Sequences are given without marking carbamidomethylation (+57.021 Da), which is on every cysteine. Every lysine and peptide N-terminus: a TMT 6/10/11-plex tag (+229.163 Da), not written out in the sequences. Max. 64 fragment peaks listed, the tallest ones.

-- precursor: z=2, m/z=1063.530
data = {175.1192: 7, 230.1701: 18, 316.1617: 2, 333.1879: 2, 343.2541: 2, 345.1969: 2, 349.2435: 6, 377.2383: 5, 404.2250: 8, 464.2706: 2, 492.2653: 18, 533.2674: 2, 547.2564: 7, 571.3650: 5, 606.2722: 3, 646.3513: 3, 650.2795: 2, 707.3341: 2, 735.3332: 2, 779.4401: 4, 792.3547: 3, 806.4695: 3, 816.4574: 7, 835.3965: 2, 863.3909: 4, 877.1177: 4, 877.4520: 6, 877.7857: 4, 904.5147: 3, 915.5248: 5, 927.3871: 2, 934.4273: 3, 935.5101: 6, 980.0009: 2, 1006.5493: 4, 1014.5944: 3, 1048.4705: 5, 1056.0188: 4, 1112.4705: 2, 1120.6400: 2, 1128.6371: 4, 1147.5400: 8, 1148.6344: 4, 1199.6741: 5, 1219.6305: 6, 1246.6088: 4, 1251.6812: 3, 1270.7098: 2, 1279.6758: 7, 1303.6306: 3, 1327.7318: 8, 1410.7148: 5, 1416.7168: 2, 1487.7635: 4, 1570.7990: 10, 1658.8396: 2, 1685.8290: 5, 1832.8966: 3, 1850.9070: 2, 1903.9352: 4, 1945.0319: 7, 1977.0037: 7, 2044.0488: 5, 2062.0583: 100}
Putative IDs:
1. FDM(+15.99)CGAANVVGIIEAASR (confident)
Modified residues: oxidation on M3; Molecular formula: C87[13C]4H149N24[15N]O29S2; Matched intensity: 43%; Cleavages seen: 15 of 17; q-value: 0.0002; Observed mass: 2125.045 Da; Order not shown by the fragments: G11-I12, A16-S17
Labelled peaks: 175.12 y1, 230.17 whole tag, 316.16 y3-NH3, 333.19 y3, 349.24 a1, 377.24 b1, 404.23 y4, 464.27 a2, 492.27 b2, 533.27 y5, 646.35 y6, 735.33 b4-CH4SO, 792.35 b5-CH4SO, 816.46 y8, 863.39 b6-CH4SO, 915.52 y9, 927.39 b6, 934.43 b7-CH4SO, 1014.59 y10, 1048.47 b8-CH4SO, 1112.47 b8, 1128.64 y11, 1147.54 b9-CH4SO, 1199.67 y12, 1246.61 b10-CH4SO, 1270.71 y13, 1303.63 b11-CH4SO, 1327.73 y14, 1416.72 b12-CH4SO, 1487.76 y15, 1570.80 y16-CH4SO, 1658.84 b14-CH4SO, 1685.83 y17-CH4SO

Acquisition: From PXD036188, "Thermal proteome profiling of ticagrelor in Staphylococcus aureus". Organism: Staphylococcus aureus. Conditions of this sample: tmt mix: ticagrelor doses and temperatures (2D thermal proteome profiling). Enzymatic digestion was performed using trypsin. Analysis was carried out on Q Exactive.